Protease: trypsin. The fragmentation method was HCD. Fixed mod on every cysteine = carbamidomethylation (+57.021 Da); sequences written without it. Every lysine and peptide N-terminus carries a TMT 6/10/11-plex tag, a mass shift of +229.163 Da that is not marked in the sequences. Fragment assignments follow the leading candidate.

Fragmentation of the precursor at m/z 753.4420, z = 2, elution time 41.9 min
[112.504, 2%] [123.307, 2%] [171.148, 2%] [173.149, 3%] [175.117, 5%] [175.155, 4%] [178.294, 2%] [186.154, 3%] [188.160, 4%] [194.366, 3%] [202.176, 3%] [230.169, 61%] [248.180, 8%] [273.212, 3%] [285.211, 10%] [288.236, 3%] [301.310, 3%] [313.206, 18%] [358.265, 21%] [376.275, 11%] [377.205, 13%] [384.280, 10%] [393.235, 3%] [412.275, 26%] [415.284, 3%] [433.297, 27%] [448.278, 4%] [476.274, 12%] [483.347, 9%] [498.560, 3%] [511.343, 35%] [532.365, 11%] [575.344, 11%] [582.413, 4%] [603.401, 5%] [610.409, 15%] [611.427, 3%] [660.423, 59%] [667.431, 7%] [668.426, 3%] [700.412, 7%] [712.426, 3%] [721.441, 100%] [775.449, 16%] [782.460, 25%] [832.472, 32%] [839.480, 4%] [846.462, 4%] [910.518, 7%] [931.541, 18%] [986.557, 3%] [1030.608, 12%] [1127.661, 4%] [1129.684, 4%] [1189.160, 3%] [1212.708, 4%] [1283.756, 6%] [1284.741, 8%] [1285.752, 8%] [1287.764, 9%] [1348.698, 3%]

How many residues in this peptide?
Its length is 11 residues.

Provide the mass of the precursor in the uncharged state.
From (m/z − 1.00728) × 2 we get 1504.869 Da.

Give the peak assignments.
mz,ion
230.17,intact tag
358.27,y1-H2O
376.28,y1
377.21,b1
412.28,b2-CH4SO
415.28,y2-H2O
433.30,y2
448.28,a2
476.27,b2
511.34,b3-CH4SO
532.37,y3
575.34,b3
603.40,y4
610.41,b4-CH4SO
660.42,y5
667.43,b5-CH4SO
721.44,precursor-CH4SO²⁺
775.45,y6
782.46,b6-CH4SO
832.47,y7
839.48,b7-CH4SO
846.46,b6
910.52,b8-CH4SO
931.54,y8
1030.61,y9
1129.68,y10

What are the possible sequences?
M(+15.99)VVVGN(+0.98)GAVGK (99%)

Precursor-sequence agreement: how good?
Using the theoretical m/z of 753.4417, one obtains an error of +0.4 ppm.